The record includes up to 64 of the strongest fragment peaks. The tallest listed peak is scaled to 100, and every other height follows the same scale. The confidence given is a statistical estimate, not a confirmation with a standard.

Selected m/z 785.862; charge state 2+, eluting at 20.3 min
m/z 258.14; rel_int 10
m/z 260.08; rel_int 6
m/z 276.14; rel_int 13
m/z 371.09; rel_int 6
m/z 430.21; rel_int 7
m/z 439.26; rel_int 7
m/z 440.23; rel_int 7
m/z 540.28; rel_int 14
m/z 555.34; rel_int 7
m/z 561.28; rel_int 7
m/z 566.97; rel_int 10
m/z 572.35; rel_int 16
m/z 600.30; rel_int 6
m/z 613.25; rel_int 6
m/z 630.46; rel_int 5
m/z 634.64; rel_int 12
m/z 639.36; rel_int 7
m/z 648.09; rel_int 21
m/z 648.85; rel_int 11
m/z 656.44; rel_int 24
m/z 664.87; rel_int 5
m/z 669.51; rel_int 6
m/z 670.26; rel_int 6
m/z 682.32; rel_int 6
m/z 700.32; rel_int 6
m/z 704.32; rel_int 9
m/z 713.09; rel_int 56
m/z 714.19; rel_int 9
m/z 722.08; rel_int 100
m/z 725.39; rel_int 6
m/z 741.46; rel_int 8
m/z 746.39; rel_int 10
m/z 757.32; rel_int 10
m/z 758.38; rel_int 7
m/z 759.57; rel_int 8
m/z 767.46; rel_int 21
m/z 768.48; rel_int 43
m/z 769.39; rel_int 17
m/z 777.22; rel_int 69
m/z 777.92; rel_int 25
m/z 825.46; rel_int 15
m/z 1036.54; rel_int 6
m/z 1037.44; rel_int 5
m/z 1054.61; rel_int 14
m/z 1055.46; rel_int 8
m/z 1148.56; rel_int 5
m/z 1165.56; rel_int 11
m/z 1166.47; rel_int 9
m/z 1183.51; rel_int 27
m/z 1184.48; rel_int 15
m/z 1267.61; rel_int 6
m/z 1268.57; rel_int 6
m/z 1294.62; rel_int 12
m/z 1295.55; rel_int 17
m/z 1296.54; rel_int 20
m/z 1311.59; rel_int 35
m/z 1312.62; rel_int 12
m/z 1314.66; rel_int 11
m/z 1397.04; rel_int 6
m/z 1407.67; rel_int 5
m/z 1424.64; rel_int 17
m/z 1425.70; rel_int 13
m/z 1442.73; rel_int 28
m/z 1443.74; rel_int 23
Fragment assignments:
y2: 276.14
y3: 439.26
y4: 540.28
y5: 669.51
y6: 825.46
y8: 1054.61
y9: 1183.51
y10: 1311.59
y10++: 656.44
y11: 1442.73
y11++: 722.08
b2: 260.08
b6: 746.39
b9++: 566.97
b10: 1295.55
b11: 1424.64
y2-H2O: 258.14
y8-H2O: 1036.54
y9-H2O: 1165.56
y10-NH3: 1294.62
b3-NH3: 371.09
b5-H2O: 613.25
b11-NH3: 1407.67
a10: 1267.61
b11++ or y11-H2O++: 713.09
parent-H2O++: 777.22
y8 iso1: 1055.46
y9 iso1: 1184.48
y10 iso1: 1312.62
b11 iso1: 1425.70
y11 iso1: 1443.74
Peptide candidates:
#1 KMQENDRETYEK, 99%
Mods: none
Formula: C64H103N19O25S
Intensity explained: 63%
Backbone bonds with an ion: 10 of 11
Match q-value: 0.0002
Precursor neutral mass: 1569.709 Da
Order not fixed by the main ion series: N5-D6

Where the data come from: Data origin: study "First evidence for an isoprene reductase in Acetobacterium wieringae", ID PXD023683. Experimental condition: organism: enrichment culture (Acetobacterium wieringae and Comamonas sp.); material: cells; medium: H2/bicarbonate minimal medium; treatment: no isoprene; time: 10 days. Enzyme: trypsin. Which instrument and fragmentation? Orbitrap Fusion Lumos and HCD. The fragment scans are low resolution (about ±0.5 m/z).